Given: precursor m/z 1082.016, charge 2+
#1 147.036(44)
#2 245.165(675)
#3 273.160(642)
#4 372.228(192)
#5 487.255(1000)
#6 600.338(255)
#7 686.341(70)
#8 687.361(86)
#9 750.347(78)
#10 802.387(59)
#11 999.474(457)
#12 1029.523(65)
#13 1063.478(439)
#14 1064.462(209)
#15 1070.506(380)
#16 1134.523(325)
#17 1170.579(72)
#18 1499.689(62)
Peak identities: 750.347 = y6; 1063.478 = y9 +PTD; 1134.523 = y10 +A; 273.160 = b2 +[+26.0157]-FV; 372.228 = b3 +V; 487.255 = b4 +D; 600.338 = b5 +L; 687.361 = b6 +S; 802.387 = b7 +D; 1029.523 = b9 +QV; 999.474 = y9-CH4SO; 1070.506 = y10-CH4SO; 1499.689 = y14-CH4SO; 245.165 = a2
Sequence: [+26.0157]-FVVDLSDQVAPTDIEEGM[+15.9949]R (prob. 0.90)
Mods: an acetaldehyde adduct on the N-terminus and oxidation on M18; Monoisotopic mass: 2162.0202 Da; Taxon: Homo sapiens; Precursor neutral mass: 2162.017 Da; Residues the ladder does not order: F1-V2, Q8-V9, P11-D13, I14-R19

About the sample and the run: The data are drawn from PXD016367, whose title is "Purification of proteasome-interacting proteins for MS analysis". Origin (species): Homo sapiens. Conditions of this sample: strain: HCT116; material: cells; genotype: PSMD6-EGFP-3xFLAG knock-in (homozygous); treatment: formaldehyde cross-linking 0.2%; extract: anti-FLAG pull-down, FLAG peptide elution. Protein digestion was performed with trypsin. MS/MS on Q Exactive, fragmentation by HCD.